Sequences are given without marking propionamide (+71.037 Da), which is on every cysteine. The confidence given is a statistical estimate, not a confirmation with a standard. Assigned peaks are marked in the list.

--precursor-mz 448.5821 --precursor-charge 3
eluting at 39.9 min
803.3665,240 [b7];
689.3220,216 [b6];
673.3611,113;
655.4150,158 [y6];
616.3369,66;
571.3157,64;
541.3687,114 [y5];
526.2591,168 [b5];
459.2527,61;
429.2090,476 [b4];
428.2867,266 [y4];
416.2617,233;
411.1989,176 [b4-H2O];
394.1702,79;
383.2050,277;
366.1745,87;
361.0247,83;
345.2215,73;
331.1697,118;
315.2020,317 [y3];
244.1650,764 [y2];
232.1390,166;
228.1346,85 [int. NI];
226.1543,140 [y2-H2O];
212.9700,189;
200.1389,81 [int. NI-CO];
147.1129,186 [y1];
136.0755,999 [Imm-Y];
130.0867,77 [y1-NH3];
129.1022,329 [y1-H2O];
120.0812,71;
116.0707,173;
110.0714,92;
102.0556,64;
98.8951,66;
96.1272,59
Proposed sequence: KGQDPYNILAPK [very high, 99%]
Modifications: none
Elemental formula: C61H98N16O18
Calculated mass: 1342.7245 Da
Mass error: -0.0 ppm
Explained intensity: 69%
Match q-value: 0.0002
From protein: Cytochrome c oxidase subunit 5B, mitochondrial (COX5B, P00428)
Protein positions: 57-68
Protein's organism: Bos taurus
Stretches of unproven order: K1-D4

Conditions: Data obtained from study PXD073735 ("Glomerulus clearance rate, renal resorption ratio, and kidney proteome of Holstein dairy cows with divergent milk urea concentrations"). Sample source (organism): Bos taurus. enzyme=trypsin. Tandem mass spectra were obtained on Q Exactive HF.